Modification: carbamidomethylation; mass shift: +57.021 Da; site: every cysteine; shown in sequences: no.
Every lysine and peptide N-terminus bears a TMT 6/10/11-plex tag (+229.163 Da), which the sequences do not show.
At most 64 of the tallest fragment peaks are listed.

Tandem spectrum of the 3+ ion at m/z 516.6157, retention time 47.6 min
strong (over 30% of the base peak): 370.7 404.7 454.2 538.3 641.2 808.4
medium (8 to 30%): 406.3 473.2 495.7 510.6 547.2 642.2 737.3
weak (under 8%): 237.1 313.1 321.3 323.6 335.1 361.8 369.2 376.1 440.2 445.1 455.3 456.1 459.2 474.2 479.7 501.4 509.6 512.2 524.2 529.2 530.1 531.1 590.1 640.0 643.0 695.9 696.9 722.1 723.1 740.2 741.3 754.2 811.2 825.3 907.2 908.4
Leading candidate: EACFAVE(-h2o)GPK [fairly confident]
Calculated monoisotopic mass: 1546.8219 Da; Precursor error: +2.1 ppm; Intensity explained: 83%; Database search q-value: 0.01; Source protein: Albumin (ALB, P02769); Species: Bos taurus; Observed mass: 1546.825 Da
Peak identities: 454.2 b6^2, 641.2 y4, 404.7 b5^2, 808.4 b5, 538.3 b8^2, 370.7 y5^2, 473.2 y2, 406.3 y6^2, 642.2 y4+i, 510.6 prec-H2O^3, 737.3 b4, 509.6 b7^2, 512.2 y3-H2O, 740.2 y5, 530.1 y3, 590.1 b3, 474.2 y2+i, 321.3 y4^2, 376.1 y1, 445.1 b6-H2O^2, 237.1 y2^2, 907.2 b6, 531.1 y3+i, 741.3 y5+i, 908.4 b6+i

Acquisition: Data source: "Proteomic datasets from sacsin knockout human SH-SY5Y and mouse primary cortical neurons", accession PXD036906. Organism of origin: Mus musculus. Proteolysis was carried out with trypsin. Fragmented by CID. Expect fragment mass errors of up to 0.5 m/z.